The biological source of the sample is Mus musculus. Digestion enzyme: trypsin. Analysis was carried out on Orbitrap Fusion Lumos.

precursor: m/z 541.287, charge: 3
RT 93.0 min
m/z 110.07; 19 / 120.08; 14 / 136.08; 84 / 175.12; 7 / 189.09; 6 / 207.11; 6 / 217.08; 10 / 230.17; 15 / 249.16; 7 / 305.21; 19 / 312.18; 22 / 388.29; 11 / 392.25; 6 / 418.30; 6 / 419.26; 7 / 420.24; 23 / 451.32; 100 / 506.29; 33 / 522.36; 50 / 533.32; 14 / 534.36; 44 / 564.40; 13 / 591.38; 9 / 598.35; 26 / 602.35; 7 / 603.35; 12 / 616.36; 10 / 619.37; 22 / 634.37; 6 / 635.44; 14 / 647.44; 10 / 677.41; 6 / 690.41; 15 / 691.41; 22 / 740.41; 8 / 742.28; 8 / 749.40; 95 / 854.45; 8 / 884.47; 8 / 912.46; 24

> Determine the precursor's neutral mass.
1620.839 Da [(m/z − 1.00728) × 3].

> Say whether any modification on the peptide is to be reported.
Yes, the peptide is modified: a TMTpro tag on K11.

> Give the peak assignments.
Y immonium = 136.08; a2 = 189.09; b2 = 217.08; cleaved tag = 305.21; y1 = 451.32; y2 = 522.36; y3 = 635.44

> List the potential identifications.
* SEIEYYAMLAK(tmtpro) (prob. 0.99)